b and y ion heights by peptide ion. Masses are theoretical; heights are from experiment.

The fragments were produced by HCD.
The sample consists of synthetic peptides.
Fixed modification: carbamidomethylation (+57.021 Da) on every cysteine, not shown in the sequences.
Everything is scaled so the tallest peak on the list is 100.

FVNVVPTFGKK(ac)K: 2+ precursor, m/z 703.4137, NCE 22
847.5036	100 y7+
460.2554	40 b4+
559.3239	34 b5+
580.3453	30 y10++
946.5720	27 y8+
361.1870	16 b3+
1159.6833	11 y10+
1045.6405	6 y9+
247.1441	5 b2+
147.1128	3 y1+
629.8795	3 y11++
502.3347	2 y4+
1259.7147	2 b11+
317.2183	1 y2+
630.3610	1 b11++
649.4032	1 y5+
904.4927	1 b8+

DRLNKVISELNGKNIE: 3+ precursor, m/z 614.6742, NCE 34
148.0604	100 y1+
363.7165	59 b6++
627.3573	45 b5+
420.2585	28 b7++
528.2958	26 b9++
726.4257	24 b6+
734.4175	21 b13++
261.1445	20 y2+
791.4390	18 b14++
560.3038	17 y5+
499.2623	15 b4+
674.3468	13 y6+
916.4734	11 y8+
787.4308	9 y7+
839.5098	9 b7+
1003.5055	9 y9+
272.1353	8 b2+
670.3701	7 b12++
503.2824	6 y4+
314.1823	5 b5++
584.8379	5 b10++
385.2194	4 b3+
463.7745	4 b8++
1055.5844	4 b9+
375.1874	3 y3+
641.8593	3 b11++
1116.5895	3 y10+

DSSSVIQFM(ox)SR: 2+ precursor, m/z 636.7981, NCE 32
797.3975	100 y6+
684.3134	76 y5+
556.2548	45 y4+
203.0663	31 b2+
492.2526	21 y8++
896.4658	18 y7+
983.4979	15 y8+
409.1864	13 y3+
262.1510	11 y2+
476.1987	9 b5+
377.1303	8 b4+
175.1190	7 y1+
1070.5299	6 y9+
290.0983	5 b3+
399.2024	4 y6++
342.6603	2 y5++
589.2828	2 b6+

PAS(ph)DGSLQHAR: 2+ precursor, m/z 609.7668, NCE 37
768.4111	100 y7+
175.1190	43 y1+
383.2150	41 y3+
169.0972	33 b2+
511.2736	32 y4+
624.3576	32 y5+
246.1561	23 y2+
883.4380	19 y8+
711.3896	15 y6+